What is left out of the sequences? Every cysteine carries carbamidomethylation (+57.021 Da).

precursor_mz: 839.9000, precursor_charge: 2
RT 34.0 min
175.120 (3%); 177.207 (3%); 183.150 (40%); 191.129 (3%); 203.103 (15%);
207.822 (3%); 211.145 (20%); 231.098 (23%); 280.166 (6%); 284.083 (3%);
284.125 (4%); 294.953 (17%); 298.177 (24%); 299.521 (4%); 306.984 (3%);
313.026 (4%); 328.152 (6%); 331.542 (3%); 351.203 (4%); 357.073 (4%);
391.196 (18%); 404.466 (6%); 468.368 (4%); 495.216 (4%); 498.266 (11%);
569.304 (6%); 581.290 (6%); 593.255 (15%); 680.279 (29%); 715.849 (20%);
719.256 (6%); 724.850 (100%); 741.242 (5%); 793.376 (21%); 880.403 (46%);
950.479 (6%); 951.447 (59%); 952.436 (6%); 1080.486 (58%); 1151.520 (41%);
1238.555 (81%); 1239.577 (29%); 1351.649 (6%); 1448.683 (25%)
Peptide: TEPLSAEASLSSDSQ[Deamidated]R (confidence 0.99)
PTMs: deamidation on Q15
Formula: C67H111N19O31
Mass error: +9.6 ppm
From protein: RUN domain-containing protein 3A (RUNDC3A, Q59EK9)
Residues: 370-385
Taxon: Homo sapiens
Stretches of unproven order: T1-E2, S12-D13, S14-Q15
Matched peaks:
175.120	y1
183.150	internal PL-CO
203.103	a2
211.145	internal PL
231.098	b2
280.166	internal PLS-H2O
298.177	internal PLS
328.152	b3
391.196	y3
581.290	b6-H2O
593.255	y5
680.279	y6
715.849	y14-H2O^2
724.850	y14^2
793.376	y7
880.403	y8
951.447	y9
1080.486	y10
1151.520	y11
1238.555	y12
1351.649	y13
1448.683	y14

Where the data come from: The sample material stems from Homo sapiens. How were the ions fragmented? By HCD.